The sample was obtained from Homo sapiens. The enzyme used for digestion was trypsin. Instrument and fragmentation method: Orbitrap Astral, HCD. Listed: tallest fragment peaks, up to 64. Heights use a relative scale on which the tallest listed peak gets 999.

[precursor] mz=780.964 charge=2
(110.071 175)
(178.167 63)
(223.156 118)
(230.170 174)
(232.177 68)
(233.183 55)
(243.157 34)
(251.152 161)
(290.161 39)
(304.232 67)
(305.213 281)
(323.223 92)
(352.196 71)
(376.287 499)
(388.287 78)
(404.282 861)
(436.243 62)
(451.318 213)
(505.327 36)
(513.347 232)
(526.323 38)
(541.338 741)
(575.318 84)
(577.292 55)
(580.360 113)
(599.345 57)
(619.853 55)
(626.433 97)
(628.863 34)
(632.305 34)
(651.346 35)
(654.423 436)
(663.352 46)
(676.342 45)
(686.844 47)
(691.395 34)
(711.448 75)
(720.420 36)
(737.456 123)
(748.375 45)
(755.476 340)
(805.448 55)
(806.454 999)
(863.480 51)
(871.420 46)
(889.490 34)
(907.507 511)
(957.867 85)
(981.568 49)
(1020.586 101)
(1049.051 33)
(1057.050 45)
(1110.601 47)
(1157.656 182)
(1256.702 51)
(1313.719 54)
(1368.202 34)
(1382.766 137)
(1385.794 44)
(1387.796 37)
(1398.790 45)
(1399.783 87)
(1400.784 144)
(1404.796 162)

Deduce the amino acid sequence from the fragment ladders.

From precursor m/z 780.964 and charge 2+, the neutral mass comes to 1559.913 Da.

Series: y; read from: C-terminus; start: water plus a proton (19.018):
y1 451.318: +432.300 = K(+304.21)
y2 580.360: +129.042 = E
y4 806.454: +226.094 = a gap (could be E + P, in either order)
y5 907.507: +101.053 = T
y6 1020.586: +113.079 = L/I
y7 1157.656: +137.070 = H
Taking the last y ion from MH+ leaves 403.26 = V with the terminal +304.21

The b-ion series, read from the N-terminus, with a start of 1.007 (one proton):
b1 404.282: +403.275 = V with the terminal +304.21
b2 541.338: +137.056 = H
b3 654.423: +113.085 = L/I
b4 755.476: +101.053 = T
b6 981.568: +226.092 = a gap (could be E + P, in either order)
b7 1110.601: +129.033 = E
Last b ion to MH+ minus water: 432.31 = K(+304.21)

These steps get as far as (tmtpro)-VHLT<gap 226.092>EK(tmtpro), leaving the gaps open. I and L are not distinguished.

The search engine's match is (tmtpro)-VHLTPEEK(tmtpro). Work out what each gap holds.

226.092 = PE (calculated 226.095)
Calculated mass 1559.917 Da; observed 1559.913 Da.

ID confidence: firm
Identified fragments:
451.32,y1 +K(tmtpro)
580.36,y2 +E
806.45,y4 +PE
907.51,y5 +T
1020.59,y6 +L
1157.66,y7 +H
404.28,b1 +(tmtpro)-V
541.34,b2 +H
654.42,b3 +L
755.48,b4 +T
981.57,b6 +PE
1110.60,b7 +E
691.40,y3-18
889.49,y5-18
737.46,b4-18
376.29,a1
513.35,a2
626.43,a3
352.20,int. HLT
110.07,imm. H
305.21,tag ion